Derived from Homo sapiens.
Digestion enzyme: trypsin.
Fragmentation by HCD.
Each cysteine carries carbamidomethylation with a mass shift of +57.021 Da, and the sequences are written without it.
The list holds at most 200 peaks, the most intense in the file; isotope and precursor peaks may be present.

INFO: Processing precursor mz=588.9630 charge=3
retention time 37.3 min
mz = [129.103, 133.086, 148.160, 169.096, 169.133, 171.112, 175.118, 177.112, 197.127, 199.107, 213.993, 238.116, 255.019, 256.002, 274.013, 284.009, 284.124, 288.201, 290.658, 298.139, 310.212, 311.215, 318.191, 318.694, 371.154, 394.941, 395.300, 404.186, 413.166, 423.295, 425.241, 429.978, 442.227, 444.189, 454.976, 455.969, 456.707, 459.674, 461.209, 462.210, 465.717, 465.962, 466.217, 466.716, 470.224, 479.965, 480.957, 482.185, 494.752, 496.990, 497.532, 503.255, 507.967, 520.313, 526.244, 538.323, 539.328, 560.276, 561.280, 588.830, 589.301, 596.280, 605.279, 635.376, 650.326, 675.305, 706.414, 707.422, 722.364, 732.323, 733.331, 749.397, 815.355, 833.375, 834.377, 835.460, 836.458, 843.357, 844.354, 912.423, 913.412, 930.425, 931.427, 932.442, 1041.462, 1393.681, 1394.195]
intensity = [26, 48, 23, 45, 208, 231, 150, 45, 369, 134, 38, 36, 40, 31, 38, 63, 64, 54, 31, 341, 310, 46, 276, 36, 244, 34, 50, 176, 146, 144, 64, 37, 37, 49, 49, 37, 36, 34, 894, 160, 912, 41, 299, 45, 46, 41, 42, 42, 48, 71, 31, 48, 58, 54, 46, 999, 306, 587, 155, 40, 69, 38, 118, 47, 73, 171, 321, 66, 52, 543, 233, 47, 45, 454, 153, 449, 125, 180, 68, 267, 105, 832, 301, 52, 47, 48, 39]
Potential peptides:
1. PVILDPAEPTGDVGGGDR	99%
Mods: none; Chemical formula: C75H121N21O28; Theoretical neutral mass: 1763.8690 Da; Bond coverage: 14 of 17; Protein match: 2'-5'-oligoadenylate synthase 2 (OAS2, P29728); Position in protein: 633-650; Organism: Homo sapiens; Stretches of unproven order: P1-V2, G15-D17
Annotation: 169.10 is PA internal | 169.13 is a2 | 171.11 is PT-CO internal | 175.12 is y1 | 197.13 is b2 | 199.11 is PT internal | 284.12 is DPA internal | 298.14 is PAE internal | 310.21 is b3 | 311.22 is b3 13C | 371.15 is PTGD internal | 395.30 is a4 | 404.19 is y4 | 413.17 is DPAE internal | 423.30 is b4 | 456.71 is y10-H2O++ | 461.21 is y5 | 462.21 is y5 13C | 465.72 is y10++ | 466.22 is y10++ 13C | 466.72 is y10++ 13C2 | 470.22 is PTGDV internal | 520.31 is b5-H2O | 538.32 is b5 | 539.33 is b5 13C | 560.28 is y6 | 561.28 is y6 13C | 605.28 is y13-H2O++ | 635.38 is b6 | 675.31 is y7 | 706.41 is b7 | 707.42 is b7 13C | 732.32 is y8 | 733.33 is y8 13C | 815.36 is y9-H2O | 833.38 is y9 | 834.38 is y9 13C | 835.46 is b8 | 836.46 is b8 13C | 912.42 is y10-H2O | 930.43 is y10 | 931.43 is y10 13C | 1041.46 is y11-H2O